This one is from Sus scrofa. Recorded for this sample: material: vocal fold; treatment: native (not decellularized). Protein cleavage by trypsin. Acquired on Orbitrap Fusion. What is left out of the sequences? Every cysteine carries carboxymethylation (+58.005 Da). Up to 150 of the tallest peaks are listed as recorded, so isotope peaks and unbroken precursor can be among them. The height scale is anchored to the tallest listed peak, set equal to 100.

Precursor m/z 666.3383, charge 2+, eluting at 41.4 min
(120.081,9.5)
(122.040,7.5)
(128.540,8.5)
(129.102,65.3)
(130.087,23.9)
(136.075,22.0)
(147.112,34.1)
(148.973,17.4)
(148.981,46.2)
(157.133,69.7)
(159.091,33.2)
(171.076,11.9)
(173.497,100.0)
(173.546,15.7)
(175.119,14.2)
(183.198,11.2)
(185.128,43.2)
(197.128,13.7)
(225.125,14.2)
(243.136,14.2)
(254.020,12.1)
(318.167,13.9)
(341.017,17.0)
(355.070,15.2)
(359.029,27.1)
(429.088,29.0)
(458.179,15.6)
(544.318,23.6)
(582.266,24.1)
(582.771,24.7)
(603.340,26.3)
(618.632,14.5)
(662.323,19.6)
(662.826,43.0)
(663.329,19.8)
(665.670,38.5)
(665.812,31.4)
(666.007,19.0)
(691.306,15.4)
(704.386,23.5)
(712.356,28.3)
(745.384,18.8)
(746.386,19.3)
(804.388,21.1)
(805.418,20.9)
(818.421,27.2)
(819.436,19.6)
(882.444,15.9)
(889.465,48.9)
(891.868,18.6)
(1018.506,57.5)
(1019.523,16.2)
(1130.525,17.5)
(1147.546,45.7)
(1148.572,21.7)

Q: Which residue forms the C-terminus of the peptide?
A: K, lysine.

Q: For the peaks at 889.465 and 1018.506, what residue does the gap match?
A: The residue matching the gap of 129.041 is glutamate (E), residue mass 129.043.

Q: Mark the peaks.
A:
- 147.11: y1
- 603.34: y5
- 704.39: y6
- 818.42: y7
- 889.47: y8
- 1018.51: y9
- 1147.55: y10
- 185.13: b2
- 129.10: y1-H2O
- 130.09: y1-NH3
- 1130.53: y10-NH3
- 157.13: a2

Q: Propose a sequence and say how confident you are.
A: ALEEANTDLEVK
Confidence: high